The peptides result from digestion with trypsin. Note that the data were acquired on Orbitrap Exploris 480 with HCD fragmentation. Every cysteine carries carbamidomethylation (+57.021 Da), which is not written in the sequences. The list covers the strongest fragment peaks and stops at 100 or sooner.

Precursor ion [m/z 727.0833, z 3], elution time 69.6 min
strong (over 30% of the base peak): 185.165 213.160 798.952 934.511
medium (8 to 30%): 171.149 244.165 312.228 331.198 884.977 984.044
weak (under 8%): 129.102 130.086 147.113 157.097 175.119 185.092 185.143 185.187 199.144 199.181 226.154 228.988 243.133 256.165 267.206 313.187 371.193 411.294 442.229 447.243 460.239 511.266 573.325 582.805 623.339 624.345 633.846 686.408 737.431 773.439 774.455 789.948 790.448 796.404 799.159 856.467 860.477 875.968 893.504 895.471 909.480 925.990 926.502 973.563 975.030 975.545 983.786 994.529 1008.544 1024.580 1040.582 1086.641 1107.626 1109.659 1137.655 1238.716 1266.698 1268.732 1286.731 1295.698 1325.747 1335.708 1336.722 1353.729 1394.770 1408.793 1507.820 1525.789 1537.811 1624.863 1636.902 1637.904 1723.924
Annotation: y1-H2O 129.102, y1-NH3 130.086, y1 147.113, y3-H2O 2+ 157.097, VV-CO internal 171.149, SP internal 185.092, a2 185.165, VV internal 199.144, b2 213.160, y2-H2O 226.154, EL internal 243.133, y2 244.165, VVG internal 256.165, b3 312.228, y3-H2O 313.187, y3 331.198, VVGD internal 371.193, b4 411.294, y4-H2O 442.229, y4 460.239, PGRAE internal 511.266, y5 573.325, y18 3+ 623.339, PGRAEL internal 624.345, y6 686.408, y7 773.439, y15-H2O 2+ 789.948, y15-H2O 2+ 13C 790.448, y15 2+ 798.952, y16 2+ 856.467, y8 860.477, y17-H2O 2+ 875.968, y17 2+ 884.977, y18-NH3 2+ 925.990, y18 2+ 934.511, y9 973.563, y19-H2O 2+ 975.030, y19 2+ 984.044, y20 2+ 1040.582, y10 1086.641, y12 1286.731
Proposed sequence: VLVVGDPGRAELLSSLLESPK [99%]
Molecular formula: C97H167N25O31; Calculated monoisotopic mass: 2178.2260 Da; Mass error: +1.0 ppm; Intensity explained: 86%; Bond coverage: 17 of 20; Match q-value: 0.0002; Neutral mass: 2178.228 Da; Residues the ladder does not order: P7-R9, A10-E11